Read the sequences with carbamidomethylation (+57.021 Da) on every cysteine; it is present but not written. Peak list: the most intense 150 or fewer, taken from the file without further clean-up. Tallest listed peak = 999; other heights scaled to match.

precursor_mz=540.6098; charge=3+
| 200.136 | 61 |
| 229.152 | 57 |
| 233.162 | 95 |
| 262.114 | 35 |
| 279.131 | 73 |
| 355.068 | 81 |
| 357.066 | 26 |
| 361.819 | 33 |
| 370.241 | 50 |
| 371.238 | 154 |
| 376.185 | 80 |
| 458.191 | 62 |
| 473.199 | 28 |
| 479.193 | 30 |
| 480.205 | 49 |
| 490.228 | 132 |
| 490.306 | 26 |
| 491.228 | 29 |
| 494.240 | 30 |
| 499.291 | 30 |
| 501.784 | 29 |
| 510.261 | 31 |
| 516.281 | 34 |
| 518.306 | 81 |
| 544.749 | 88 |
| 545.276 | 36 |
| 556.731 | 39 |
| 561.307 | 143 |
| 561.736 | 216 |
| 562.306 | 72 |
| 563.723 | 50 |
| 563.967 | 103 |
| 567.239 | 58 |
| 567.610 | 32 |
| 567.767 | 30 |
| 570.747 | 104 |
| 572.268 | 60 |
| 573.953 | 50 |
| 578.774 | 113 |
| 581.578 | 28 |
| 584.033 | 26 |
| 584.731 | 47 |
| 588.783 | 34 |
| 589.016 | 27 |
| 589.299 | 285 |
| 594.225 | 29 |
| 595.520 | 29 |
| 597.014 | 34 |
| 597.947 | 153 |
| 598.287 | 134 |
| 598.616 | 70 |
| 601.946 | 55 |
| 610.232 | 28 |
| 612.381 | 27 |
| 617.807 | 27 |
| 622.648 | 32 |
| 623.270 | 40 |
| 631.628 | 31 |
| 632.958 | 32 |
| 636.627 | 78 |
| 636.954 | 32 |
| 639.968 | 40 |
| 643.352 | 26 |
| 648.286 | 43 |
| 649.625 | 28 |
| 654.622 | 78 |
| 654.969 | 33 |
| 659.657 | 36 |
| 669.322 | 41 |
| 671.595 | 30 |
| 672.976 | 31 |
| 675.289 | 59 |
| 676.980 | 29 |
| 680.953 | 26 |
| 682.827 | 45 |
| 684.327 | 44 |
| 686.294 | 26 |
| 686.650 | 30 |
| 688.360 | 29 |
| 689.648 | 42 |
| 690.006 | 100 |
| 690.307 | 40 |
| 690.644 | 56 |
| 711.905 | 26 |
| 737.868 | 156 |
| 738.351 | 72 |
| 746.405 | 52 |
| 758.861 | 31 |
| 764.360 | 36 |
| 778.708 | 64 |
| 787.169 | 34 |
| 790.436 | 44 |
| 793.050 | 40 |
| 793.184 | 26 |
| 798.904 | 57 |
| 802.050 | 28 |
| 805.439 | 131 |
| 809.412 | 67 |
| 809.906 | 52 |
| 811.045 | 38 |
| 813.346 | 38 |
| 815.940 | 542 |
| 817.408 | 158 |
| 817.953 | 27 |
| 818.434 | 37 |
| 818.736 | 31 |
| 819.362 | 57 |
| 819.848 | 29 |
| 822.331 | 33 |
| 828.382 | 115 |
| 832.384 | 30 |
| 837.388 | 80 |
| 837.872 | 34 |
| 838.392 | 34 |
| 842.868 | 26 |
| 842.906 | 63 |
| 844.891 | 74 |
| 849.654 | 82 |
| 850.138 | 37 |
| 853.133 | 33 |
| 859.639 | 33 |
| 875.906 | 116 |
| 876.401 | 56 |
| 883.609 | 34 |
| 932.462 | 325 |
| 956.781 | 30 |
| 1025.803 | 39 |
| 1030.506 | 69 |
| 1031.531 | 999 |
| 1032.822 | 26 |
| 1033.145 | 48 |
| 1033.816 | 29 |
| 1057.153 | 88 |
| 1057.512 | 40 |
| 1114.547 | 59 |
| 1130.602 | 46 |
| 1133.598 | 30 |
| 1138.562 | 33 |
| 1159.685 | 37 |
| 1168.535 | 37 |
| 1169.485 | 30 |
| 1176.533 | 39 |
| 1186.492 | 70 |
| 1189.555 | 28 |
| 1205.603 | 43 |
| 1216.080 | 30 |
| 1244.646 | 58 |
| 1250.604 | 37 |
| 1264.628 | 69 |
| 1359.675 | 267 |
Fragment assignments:
* 371.238 = y3
* 518.306 = y4
* 746.405 = y6
* 932.462 = y8
* 1031.531 = y9
* 1130.602 = y10
* 1244.646 = y11
* 1359.675 = y12
* 376.185 = b3
* 490.228 = b4
* 589.299 = b5
* 688.360 = b6
* 473.199 = b4-NH3
* 572.268 = b5-NH3
* 233.162 = a2
* 561.307 = a5
* 491.228 = b4 M+1
* 562.306 = a5 M+1
Proposed peptide: FLDNVVDANNFPVR (prob. 99%)
Modifications: none; Error: -1.7 ppm; Explained intensity: 29%; Bond coverage: 8 of 13; Organism: Cuniculiplasma divulgatum; Measured neutral mass: 1618.808 Da; Residues the ladder does not order: F1-L2, D7-A8, P12-R14

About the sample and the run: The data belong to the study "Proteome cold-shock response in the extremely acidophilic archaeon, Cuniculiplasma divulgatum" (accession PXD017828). The sample analysed here came from Cuniculiplasma divulgatum. Digestion protease: trypsin.